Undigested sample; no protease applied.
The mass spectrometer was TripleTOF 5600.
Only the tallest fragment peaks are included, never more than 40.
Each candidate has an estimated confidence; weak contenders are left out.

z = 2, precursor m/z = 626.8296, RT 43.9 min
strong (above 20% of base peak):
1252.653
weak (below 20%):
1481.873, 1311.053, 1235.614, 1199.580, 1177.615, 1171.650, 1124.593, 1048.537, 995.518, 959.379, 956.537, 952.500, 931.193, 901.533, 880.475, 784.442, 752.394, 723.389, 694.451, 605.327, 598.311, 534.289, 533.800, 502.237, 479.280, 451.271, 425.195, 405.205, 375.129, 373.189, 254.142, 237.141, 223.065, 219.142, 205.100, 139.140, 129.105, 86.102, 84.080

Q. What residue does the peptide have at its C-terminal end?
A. Tryptophan, written W.

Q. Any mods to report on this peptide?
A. No, there is none to report.

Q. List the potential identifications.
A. KEDKFPRFW
Confidence in the match: 99%
Runners-up: n/a

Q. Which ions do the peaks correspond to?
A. Imm-K-NH3 (84.080), y1 (205.100), y4 (605.327), y5 (752.394), y6 (880.475), y7 (995.518), b8 (1048.537), prec (1252.653)

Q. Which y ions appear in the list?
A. y1, y4, y5, y6 and y7.

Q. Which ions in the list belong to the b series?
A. b8.

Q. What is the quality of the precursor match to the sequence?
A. The error is +3.7 ppm relative to the theoretical m/z of 626.8273.